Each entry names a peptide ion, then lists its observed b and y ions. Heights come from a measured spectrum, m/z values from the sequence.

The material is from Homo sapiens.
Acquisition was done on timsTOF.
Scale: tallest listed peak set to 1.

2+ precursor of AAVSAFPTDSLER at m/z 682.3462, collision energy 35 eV
242.15 0.04 b(3)
304.16 0.04 y(2)
329.18 0.08 b(4)
400.22 0.09 b(5)
417.25 0.05 y(3)
504.28 0.05 y(4)
547.29 0.07 b(6)
619.30 0.03 y(5)
644.34 0.02 b(7)
720.35 0.05 y(6)
745.39 0.03 b(8)
817.41 1.00 y(7)
947.45 0.02 b(10)
964.47 0.28 y(8)
1035.51 0.14 y(9)
1122.54 0.22 y(10)
1221.61 0.02 y(11)
1292.65 0.03 y(12)

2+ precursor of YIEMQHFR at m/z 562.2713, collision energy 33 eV
277.15 0.17 b(2)
322.19 0.16 y(2)
406.20 0.22 b(3)
459.25 0.51 y(3)
587.30 0.19 y(4)
665.30 0.21 b(5)
718.35 0.22 y(5)
802.36 0.11 b(6)
847.39 1.00 y(6)
960.47 0.17 y(7)

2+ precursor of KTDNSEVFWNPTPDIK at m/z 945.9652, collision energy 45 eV
472.28 0.82 y(4)
670.38 0.67 y(6)
675.29 1.00 b(6)
921.43 0.78 b(8)
970.50 0.71 y(8)
1107.51 0.75 b(9)
1117.57 0.89 y(9)

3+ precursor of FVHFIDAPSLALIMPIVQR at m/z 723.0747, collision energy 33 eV
303.18 0.13 y(2)
306.70 0.18 y(5)++
372.22 0.27 y(6)++
384.20 0.18 b(3)
402.25 0.11 y(3)
507.76 0.19 b(9)++
515.33 0.37 y(4)
531.27 0.16 b(4)
564.30 0.47 b(10)++
599.82 0.70 b(11)++
612.38 1.00 y(5)
644.36 0.18 b(5)
656.36 0.30 b(12)++
669.40 0.22 y(12)++
712.90 0.19 b(13)++
743.42 0.46 y(6)
759.38 0.12 b(6)
778.42 0.16 b(14)++
830.42 0.19 b(7)
856.51 0.19 y(7)
969.59 0.10 y(8)
1014.50 0.08 b(9)
1040.63 0.26 y(9)
1127.59 0.11 b(10)
1198.63 0.04 b(11)
1311.71 0.11 b(12)